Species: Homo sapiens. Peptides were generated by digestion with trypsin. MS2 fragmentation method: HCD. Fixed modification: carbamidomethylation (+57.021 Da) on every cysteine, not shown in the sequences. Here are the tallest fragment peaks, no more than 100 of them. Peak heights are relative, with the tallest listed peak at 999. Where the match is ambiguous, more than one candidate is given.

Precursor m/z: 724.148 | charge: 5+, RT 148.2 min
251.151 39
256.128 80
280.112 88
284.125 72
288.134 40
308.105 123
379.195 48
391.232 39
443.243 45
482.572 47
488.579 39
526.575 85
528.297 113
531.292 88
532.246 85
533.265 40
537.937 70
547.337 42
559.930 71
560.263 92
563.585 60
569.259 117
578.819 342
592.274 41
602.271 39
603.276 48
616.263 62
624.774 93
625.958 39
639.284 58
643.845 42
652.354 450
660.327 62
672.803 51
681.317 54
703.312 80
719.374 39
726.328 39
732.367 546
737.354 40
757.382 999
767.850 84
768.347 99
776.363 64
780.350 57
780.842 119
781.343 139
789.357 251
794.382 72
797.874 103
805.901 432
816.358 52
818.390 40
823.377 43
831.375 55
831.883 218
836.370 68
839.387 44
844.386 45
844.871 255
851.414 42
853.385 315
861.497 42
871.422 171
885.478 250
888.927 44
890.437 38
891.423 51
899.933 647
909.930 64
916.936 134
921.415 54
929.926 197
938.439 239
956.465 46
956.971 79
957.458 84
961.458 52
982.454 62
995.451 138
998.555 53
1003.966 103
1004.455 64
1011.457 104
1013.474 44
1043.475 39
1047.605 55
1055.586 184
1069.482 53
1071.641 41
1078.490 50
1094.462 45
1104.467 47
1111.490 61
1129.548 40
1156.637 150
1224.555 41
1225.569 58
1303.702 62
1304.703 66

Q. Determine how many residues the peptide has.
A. Residues: 30.

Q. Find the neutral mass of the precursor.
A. The value is 3615.704 Da, the product of (m/z − 1.00728) and 5.

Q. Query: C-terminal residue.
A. R = arginine.

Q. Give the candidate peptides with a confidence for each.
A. [Carbamyl]-KEGSTHNWQHITDQIGMFCFTGLKPEQVER, 99%

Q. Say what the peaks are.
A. 757.382: y6, 899.933: y15++, 732.367: y12++, 652.354: y11++, 805.901: y13++, 578.819: y10++, 853.385: b14++, 844.871: b14-NH3++, 789.357: b13++, 885.478: y7, 938.439: b16++, 929.926: b16-NH3++, 1055.586: y9, 871.422: y14++, 1156.637: y10, 781.343: b13-NH3++ isotope, 995.451: b17-NH3++, 308.105: internal FC, 780.842: b13-NH3++, 569.259: b14+++, 528.297: y9++, 1003.966: b17++, 624.774: b10++, 531.292: y4, 280.112: internal FC-CO, 526.575: b13+++, 956.971: y16++ isotope, 284.125: b2-NH3, 1304.703: y11 isotope, 909.930: b15++, 1303.702: y11, 660.327: y5, 616.263: b10-NH3++, 1111.490: b9, 780.350: b13-H2O++, 681.317: b11++, 998.555: y8, 891.423: y15-NH3++, 672.803: b11-NH3++, 379.195: y6++, 956.465: y16++, 443.243: y7++, 844.386: b14-H2O++, 1094.462: b9-NH3, 643.845: y11-NH3++, 625.958: b16+++, 488.579: y12+++, 251.151: internal HI